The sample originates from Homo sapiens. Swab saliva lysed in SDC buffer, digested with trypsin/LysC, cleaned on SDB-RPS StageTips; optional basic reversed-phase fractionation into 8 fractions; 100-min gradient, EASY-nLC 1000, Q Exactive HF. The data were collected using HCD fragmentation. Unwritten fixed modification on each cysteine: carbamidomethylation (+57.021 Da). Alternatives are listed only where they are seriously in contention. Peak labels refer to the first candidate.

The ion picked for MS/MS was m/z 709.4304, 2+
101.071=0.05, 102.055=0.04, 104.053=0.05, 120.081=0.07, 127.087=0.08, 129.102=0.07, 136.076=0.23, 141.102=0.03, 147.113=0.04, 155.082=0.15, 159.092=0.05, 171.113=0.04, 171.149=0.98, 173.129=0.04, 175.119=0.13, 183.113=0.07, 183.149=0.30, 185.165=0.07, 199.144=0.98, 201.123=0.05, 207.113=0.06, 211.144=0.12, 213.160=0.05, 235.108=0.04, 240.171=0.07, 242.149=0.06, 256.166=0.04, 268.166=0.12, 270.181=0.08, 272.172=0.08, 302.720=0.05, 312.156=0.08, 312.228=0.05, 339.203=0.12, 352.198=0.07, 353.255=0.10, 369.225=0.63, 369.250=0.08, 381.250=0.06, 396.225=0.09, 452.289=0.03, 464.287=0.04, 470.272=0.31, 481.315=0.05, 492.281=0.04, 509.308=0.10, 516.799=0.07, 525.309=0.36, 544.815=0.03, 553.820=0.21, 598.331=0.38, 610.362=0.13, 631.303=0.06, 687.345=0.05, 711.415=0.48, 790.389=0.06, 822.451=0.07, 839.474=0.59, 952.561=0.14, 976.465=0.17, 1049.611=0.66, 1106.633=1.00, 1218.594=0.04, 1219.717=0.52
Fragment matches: 101.07 is imm(Q), 127.09 is internal GP-CO, 155.08 is internal GP, 171.11 is internal LG, 171.15 is a(2), 175.12 is y(1), 183.15 is internal PI-CO, 185.17 is internal VL-CO, 199.14 is b(2), 211.14 is internal PI, 213.16 is internal VL, 242.15 is internal IQ, 268.17 is internal LGP, 270.18 is internal VLG, 272.17 is y(2), 312.23 is b(3), 339.20 is internal PIQ, 352.20 is y(3)-NH3, 369.23 is y(3), 369.25 is b(4), 381.25 is internal LGPI, 396.23 is internal GPIQ, 452.29 is internal PIQL, 470.27 is y(4), 516.80 is y(9)-NH3(2+), 525.31 is y(9)(2+), 544.82 is y(10)-H2O(2+), 553.82 is y(10)(2+), 598.33 is y(5), 610.36 is y(11)(2+), 711.42 is y(6), 822.45 is y(7)-NH3, 839.47 is y(7), 952.56 is y(8), 1049.61 is y(9), 1106.63 is y(10), 1219.72 is y(11)
Candidate: VVLGPIQLQTPPR, high, 99%
PTMs: none
Elemental formula: C65H112N18O17
Monoisotopic mass: 1416.8453 Da
Mass error: +0.7 ppm
Bond coverage: 11 of 12
Protein: Scavenger receptor cysteine-rich domain-containing protein DMBT1 (DMBT1, Q9UGM3)
Neutral mass: 1416.846 Da
Order not shown by the fragments: none